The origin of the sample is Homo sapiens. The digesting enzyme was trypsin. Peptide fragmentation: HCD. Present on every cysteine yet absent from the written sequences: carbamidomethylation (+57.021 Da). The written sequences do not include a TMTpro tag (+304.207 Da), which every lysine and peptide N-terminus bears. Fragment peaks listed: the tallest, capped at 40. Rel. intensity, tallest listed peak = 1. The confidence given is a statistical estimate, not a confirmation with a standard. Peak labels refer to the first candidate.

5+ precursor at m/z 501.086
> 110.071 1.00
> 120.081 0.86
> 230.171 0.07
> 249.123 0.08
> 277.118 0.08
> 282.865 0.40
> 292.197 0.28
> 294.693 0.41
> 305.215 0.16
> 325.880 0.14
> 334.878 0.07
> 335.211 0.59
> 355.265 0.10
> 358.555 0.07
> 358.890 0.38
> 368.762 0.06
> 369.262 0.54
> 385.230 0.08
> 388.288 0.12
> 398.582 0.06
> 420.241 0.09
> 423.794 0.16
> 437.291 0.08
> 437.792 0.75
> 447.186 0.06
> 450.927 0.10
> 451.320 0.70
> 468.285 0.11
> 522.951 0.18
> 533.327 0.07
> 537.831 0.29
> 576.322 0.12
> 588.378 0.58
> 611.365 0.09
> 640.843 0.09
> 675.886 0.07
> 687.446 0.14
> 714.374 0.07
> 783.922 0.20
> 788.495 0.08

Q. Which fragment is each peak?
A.
451.320,y1 +K
588.378,y2 +H
294.693,y2^2+
687.446,y3 +V
788.495,y4 +T
468.285,y5^2+ +F
576.322,y7^2+ +TD
640.843,y8^2+ +E
714.374,y9^2+ +F
369.262,b1^2+ +K
437.792,b2^2+ +H
292.197,b2^3+
335.211,b3^3+ +E
537.831,b4^2+ +A
358.890,b4^3+
611.365,b5^2+ +F
675.886,b6^2+ +E
450.927,b6^3+
783.922,b8^2+ +TD
522.951,b8^3+
249.123,internal-FT
277.118,internal-FE
110.071,Imm-H
120.081,Imm-F
305.215,tag ion

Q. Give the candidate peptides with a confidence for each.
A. KHEAFETDFTVHK
Reliability: high